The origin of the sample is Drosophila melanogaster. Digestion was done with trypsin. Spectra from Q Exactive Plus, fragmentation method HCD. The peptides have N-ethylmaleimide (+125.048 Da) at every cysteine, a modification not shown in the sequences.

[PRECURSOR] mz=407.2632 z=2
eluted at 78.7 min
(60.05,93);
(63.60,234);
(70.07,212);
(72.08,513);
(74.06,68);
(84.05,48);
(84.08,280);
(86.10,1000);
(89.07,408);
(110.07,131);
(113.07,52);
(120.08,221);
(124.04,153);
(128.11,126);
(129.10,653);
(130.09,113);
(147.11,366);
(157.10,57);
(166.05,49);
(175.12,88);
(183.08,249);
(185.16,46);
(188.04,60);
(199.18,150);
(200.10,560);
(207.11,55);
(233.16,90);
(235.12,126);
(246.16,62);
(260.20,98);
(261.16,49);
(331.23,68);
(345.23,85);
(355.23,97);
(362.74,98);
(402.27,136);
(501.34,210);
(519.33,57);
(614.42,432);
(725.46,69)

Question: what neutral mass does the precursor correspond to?
Neutral mass: 812.512 Da; formula: (m/z − 1.00728) × 2.

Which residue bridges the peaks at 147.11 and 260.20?
gap=113.09; residue=leucine or isoleucine (L/I); residue mass=113.08

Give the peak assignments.
147.11 -> y1+ +K, 260.20 -> y2+ +L, 331.23 -> y3+ +A, 402.27 -> y4+ +A, 501.34 -> y5+ +V, 614.42 -> y6+ +I, 200.10 -> b2+ +AQ, 129.10 -> y1-H2O+, 130.09 -> y1-NH3+, 725.46 -> y7-NH3+, 183.08 -> b2-NH3+, 355.23 -> internal IVAA, 72.08 -> immonium V, 84.05 -> immonium Q-NH3, 84.08 -> immonium K-NH3, 86.10 -> immonium L/I

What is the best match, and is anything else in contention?
AQIVAALK - 99%

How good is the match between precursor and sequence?
The calculated m/z equals 407.2633; accordingly, the error equals -0.2 ppm.

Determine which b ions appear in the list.
b2.

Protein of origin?
Receptor mediated endocytosis 8, isoform A (Rme-8, A1Z7S0), residues 2319 to 2326; the same sequence is also encoded elsewhere (other genes: 1).